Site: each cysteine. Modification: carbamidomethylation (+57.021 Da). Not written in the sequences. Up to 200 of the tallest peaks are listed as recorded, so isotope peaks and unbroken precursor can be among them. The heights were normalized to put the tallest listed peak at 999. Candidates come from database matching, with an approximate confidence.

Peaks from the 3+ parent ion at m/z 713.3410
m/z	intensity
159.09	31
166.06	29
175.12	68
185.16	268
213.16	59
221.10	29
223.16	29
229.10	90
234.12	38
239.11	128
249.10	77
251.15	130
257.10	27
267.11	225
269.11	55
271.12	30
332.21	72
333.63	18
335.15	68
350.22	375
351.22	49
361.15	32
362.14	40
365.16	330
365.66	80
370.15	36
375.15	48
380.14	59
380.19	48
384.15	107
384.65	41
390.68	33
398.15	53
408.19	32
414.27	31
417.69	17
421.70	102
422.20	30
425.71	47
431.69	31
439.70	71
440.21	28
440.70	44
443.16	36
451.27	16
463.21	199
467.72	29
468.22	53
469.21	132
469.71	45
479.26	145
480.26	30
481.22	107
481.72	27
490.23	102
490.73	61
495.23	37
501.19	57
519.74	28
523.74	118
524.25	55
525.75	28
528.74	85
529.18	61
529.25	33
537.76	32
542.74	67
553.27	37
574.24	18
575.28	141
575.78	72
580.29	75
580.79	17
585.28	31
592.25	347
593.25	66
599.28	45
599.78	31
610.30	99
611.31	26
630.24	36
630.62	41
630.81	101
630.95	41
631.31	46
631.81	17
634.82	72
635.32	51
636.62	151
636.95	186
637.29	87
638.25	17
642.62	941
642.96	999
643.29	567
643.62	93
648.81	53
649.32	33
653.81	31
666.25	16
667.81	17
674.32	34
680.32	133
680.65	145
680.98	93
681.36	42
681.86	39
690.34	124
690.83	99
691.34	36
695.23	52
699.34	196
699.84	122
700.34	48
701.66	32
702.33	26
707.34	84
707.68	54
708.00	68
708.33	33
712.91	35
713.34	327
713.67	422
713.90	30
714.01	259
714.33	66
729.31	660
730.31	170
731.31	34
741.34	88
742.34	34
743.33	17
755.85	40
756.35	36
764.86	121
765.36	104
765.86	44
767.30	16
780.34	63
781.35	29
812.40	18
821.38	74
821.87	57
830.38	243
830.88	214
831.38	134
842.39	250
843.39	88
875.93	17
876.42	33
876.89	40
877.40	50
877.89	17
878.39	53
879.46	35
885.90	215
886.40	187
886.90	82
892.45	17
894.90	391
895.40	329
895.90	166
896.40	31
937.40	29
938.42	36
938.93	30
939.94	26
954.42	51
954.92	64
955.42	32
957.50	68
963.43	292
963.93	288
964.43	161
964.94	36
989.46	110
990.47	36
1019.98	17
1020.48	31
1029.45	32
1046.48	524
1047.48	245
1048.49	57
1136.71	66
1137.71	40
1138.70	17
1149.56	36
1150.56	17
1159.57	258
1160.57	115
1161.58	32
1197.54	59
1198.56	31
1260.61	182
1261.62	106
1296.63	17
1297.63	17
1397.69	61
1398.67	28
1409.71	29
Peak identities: 175.12 (y(1)); 185.16 (a(2)); 213.16 (b(2)); 221.10 (internal HT-H2O); 223.16 (internal LH-CO); 239.11 (internal HT); 249.10 (internal HE-H2O); 251.15 (internal LH); 267.11 (internal HE); 269.11 (internal MH); 332.21 (b(3)-H2O); 335.15 (y(2)); 350.22 (b(3)); 351.22 (b(3) isotope); 365.16 (y(5)(2+)); 365.66 (y(5)(2+) isotope); 370.15 (internal MHT); 380.14 (internal HEM-H2O); 380.19 (internal LHE); 398.15 (internal HEM); 421.70 (y(6)(2+)); 422.20 (y(6)(2+) isotope); 439.70 (b(7)(2+)); 440.21 (b(7)(2+) isotope); 451.27 (a(4)); 463.21 (y(3)); 479.26 (b(4)); 480.26 (b(4) isotope); 481.22 (b(8)-H2O(2+)); 481.72 (b(8)-H2O(2+) isotope); 490.23 (b(8)(2+)); 490.73 (b(8)(2+) isotope); 495.23 (y(7)(2+)); 501.19 (internal MMHT); 523.74 (y(8)(2+)); 524.25 (y(8)(2+) isotope); 537.76 (b(9)-H2O(2+)); 574.24 (y(4)-H2O); 575.28 (b(10)(2+)); 575.78 (b(10)(2+) isotope); 580.29 (y(9)(2+)); 580.79 (y(9)(2+) isotope); 592.25 (y(4)); 593.25 (y(4) isotope); 610.30 (b(5)); 611.31 (b(5) isotope); 630.81 (y(10)(2+)); 631.31 (y(10)(2+) isotope); 631.81 (y(10)(2+) 2nd isotope); 642.62 (y(15)(3+)); 642.96 (y(15)(3+) isotope); 643.29 (y(15)(3+) 2nd isotope); 643.62 (y(15)(3+) 3rd isotope); 648.81 (b(11)(2+)); 649.32 (b(11)(2+) isotope); 680.32 (y(16)(3+)); 680.65 (y(16)(3+) isotope); 680.98 (y(16)(3+) 2nd isotope); 690.34 (y(11)-H2O(2+)); 690.83 (y(11)-H2O(2+) isotope); 691.34 (y(11)-H2O(2+) 2nd isotope); 699.34 (y(11)(2+)); 699.84 (y(11)(2+) isotope); 700.34 (y(11)(2+) 2nd isotope); 707.34 (precursor-H2O(3+)); 707.68 (precursor-H2O(3+) isotope); 713.34 (precursor(3+)); 713.67 (precursor(3+) isotope); 714.01 (precursor(3+) 2nd isotope); 729.31 (y(5)); 730.31 (y(5) isotope); 731.31 (y(5) 2nd isotope); 741.34 (b(6)); 742.34 (b(6) isotope); 755.85 (y(12)-H2O(2+)); 756.35 (y(12)-H2O(2+) isotope); 764.86 (y(12)(2+)); 765.36 (y(12)(2+) isotope); 765.86 (y(12)(2+) 2nd isotope); 821.38 (y(13)-H2O(2+)); 821.87 (y(13)-H2O(2+) isotope); 830.38 (y(13)(2+)); 830.88 (y(13)(2+) isotope); 831.38 (y(13)(2+) 2nd isotope); 842.39 (y(6)); 843.39 (y(6) isotope); 878.39 (b(7)); 885.90 (y(14)-H2O(2+)); 886.40 (y(14)-H2O(2+) isotope); 886.90 (y(14)-H2O(2+) 2nd isotope); 894.90 (y(14)(2+)); 895.40 (y(14)(2+) isotope); 895.90 (y(14)(2+) 2nd isotope); 896.40 (y(14)(2+) 3rd isotope); 954.42 (y(15)-H2O(2+)); 954.92 (y(15)-H2O(2+) isotope); 955.42 (y(15)-H2O(2+) 2nd isotope); 963.43 (y(15)(2+)); 963.93 (y(15)(2+) isotope); 964.43 (y(15)(2+) 2nd isotope); 989.46 (y(7)); 990.47 (y(7) isotope); 1019.98 (y(16)(2+)); 1020.48 (y(16)(2+) isotope); 1029.45 (y(8)-NH3); 1046.48 (y(8)); 1047.48 (y(8) isotope); 1048.49 (y(8) 2nd isotope); 1149.56 (b(10)); 1150.56 (b(10) isotope); 1159.57 (y(9)); 1160.57 (y(9) isotope); 1161.58 (y(9) 2nd isotope); 1260.61 (y(10)); 1261.62 (y(10) isotope); 1296.63 (b(11)); 1297.63 (b(11) isotope); 1409.71 (b(12))
Assignment: VLHEMMHTLGFLHEQCR
Match confidence: secure
Not ruled out: none in contention
Calculated mass: 2137.0020 Da
Share of listed intensity explained: 82%
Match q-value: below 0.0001
Source protein: Metalloendopeptidase (NEMVEDRAFT_v1g81511, A7RH19)
Species: Nematostella vectensis
Measured neutral mass: 2137.001 Da

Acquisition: The sample is from Nematostella vectensis. The peptides result from digestion with trypsin. Acquisition details: instrument Q Exactive, fragmentation HCD.